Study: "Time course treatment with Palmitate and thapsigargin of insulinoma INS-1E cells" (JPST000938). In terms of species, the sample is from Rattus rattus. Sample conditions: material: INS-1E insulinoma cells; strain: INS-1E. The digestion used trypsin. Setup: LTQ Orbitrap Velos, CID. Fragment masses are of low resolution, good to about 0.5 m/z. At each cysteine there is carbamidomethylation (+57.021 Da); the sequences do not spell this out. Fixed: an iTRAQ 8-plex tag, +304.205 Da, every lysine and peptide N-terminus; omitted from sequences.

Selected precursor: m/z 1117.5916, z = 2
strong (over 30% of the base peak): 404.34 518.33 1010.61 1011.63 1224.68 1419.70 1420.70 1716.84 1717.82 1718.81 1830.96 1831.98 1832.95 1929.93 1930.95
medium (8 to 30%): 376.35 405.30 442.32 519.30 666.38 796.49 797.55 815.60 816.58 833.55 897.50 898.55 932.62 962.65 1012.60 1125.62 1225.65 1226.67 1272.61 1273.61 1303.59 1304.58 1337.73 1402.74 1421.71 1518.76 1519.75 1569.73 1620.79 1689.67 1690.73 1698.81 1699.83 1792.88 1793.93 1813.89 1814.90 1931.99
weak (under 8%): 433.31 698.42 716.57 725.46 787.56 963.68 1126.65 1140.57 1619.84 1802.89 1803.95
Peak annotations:
1717.82 → y16 isotope
1831.98 → y17 isotope
1716.84 → y16
1830.96 → y17
1010.61 → y10
1419.70 → y13
518.33 → b2
1011.63 → y10 isotope
1420.70 → y13 isotope
404.34 → b1
1224.68 → b8
1272.61 → y12
1225.65 → b8 isotope
442.32 → y4
815.60 → b5
1273.61 → y12 isotope
897.50 → y9
1792.88 → b14
1793.93 → b14 isotope
519.30 → b2 isotope
1125.62 → y11
1518.76 → y14
898.55 → y9 isotope
1519.75 → y14 isotope
962.65 → b6
797.55 → b5-H2O
1814.90 → y17-NH3 isotope
1813.89 → y17-NH3
405.30 → b1 isotope
1337.73 → b9
1698.81 → y16-H2O
796.49 → y8
816.58 → b5 isotope
1402.74 → y13-NH3
376.35 → a1
1126.65 → y11 isotope
716.57 → b4
963.68 → b6 isotope
787.56 → a5
698.42 → b4-H2O
725.46 → y7
1619.84 → y15
Peptide: VNPTVFFDITAD[Dehydrated]GEPLGR, tentative; or VNPTVFFDITADGE[Dehydrated]PLGR, doubtful; or VNPTVFFDIT[Dehydrated]ADGEPLGR, doubtful